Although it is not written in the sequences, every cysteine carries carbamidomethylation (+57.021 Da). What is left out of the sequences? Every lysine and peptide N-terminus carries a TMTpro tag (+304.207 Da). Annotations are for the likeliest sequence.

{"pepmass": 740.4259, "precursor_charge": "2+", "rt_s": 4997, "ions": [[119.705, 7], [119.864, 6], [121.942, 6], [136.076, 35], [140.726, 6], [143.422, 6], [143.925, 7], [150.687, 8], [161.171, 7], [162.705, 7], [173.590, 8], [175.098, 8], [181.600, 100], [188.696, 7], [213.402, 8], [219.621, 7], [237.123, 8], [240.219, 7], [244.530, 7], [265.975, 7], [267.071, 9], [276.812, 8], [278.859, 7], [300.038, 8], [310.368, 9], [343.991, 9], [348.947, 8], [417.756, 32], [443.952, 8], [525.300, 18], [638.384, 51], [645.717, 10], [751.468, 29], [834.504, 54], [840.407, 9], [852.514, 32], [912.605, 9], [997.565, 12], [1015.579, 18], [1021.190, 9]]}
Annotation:
834.504,b5-H2O+
638.384,b3+
136.076,immonium Y
852.514,b5+
751.468,b4+
1015.579,b6+
525.300,b2+
997.565,b6-H2O+
Proposed sequence: GYLLTYVIAY
Reliability: 0.98
Mass error: +1.8 ppm
Share of listed intensity explained: 41%
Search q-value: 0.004
Taxon: Mus musculus
Neutral mass: 1478.837 Da
Specificity: one end was not made by the enzyme
Residues whose order the peaks leave open: G1-Y2, V7-Y10

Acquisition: Taxon: Mus musculus. Recorded for this sample: multiplex: pooled TMTpro-16plex channels of mixed experimental conditions. Digestion was done with trypsin. The spectra come from Orbitrap Eclipse, and fragmentation was by HCD.